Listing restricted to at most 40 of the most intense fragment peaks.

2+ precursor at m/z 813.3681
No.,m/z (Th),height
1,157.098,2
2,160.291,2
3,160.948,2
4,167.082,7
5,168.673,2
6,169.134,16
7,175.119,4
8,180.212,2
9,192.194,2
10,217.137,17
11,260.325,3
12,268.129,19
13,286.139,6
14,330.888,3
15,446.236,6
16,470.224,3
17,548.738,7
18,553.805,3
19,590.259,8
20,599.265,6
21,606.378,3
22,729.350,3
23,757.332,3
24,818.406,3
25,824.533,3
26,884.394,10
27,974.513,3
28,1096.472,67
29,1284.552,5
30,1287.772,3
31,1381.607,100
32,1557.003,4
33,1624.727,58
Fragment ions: 1381.607 y13, 1096.472 y10, 268.129 internal-PST-H2O, 217.137 a2, 884.394 y8, 590.259 y11-H2O++, 548.738 y10++, 446.236 y4, 599.265 y11++, 286.139 internal-PST, 1284.552 y12, 175.119 y1
Likeliest peptide: LMPSTPDSGMYSPSR
ID confidence: 99%
Next best: none
Modified residues: none
Chemical formula: C68H108N18O24S2
Monoisotopic mass: 1624.7225 Da
Precursor error: -0.5 ppm
Intensity explained: 66%
Bonds covered: 7 of 14
Protein match: AT-rich interactive domain-containing protein 1A (Arid1a, A2BH40)
Residues: 1310-1324
Protein's organism: Mus musculus
Measured neutral mass: 1624.722 Da
Peptide ends: one end was not made by the enzyme
Stretches of unproven order: L1-M2, P6-D7, S8-Y11, S12-S14

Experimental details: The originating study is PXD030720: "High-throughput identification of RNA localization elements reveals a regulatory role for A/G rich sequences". Taxonomy: Mus musculus. Sample conditions: material: RNA pull-down eluate from differentiated neuronal cell lysate; extract: desthiobiotinylated RNA affinity purification. The proteins were cleaved with trypsin. The instrument was Q Exactive HF. Charge deconvolution was applied to those fragments whose charge was readable.